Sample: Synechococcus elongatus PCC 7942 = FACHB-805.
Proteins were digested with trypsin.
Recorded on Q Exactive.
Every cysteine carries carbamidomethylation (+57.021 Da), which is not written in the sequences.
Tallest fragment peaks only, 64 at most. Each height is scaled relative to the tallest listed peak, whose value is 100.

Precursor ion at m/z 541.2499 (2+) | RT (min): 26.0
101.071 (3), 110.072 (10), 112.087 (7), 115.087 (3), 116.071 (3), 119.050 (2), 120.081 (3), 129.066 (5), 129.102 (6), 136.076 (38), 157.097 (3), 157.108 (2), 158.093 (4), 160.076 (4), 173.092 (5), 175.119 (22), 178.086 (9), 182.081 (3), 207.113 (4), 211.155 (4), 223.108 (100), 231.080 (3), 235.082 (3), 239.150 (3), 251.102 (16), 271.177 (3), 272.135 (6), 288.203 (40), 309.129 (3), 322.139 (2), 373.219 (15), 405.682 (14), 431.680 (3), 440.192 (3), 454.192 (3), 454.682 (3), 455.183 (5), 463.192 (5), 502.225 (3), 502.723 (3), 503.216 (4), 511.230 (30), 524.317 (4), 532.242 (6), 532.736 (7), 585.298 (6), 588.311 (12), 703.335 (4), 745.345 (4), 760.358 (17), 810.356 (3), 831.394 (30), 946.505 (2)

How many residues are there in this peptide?
The peptide is 10 residues long.

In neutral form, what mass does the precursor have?
1080.485 Da, from (m/z − 1.00728) × 2.

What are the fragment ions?
- 101.071: internal AG-CO
- 112.087: R-NH3 immonium
- 129.066: internal AG
- 136.076: Y immonium
- 157.108: y1-H2O
- 158.093: y1-NH3
- 175.119: y1
- 223.108: a2
- 251.102: b2
- 271.177: y2-NH3
- 288.203: y2
- 322.139: b3
- 532.242: precursor-H2O++
- 532.736: precursor-NH3++
- 588.311: y5
- 703.335: y6
- 760.358: y7
- 831.394: y8

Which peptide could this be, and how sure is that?
- SYAGDNADLR [0.99]

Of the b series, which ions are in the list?
b2 and b3.

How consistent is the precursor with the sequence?
Computed m/z 541.2491, giving +1.5 ppm error.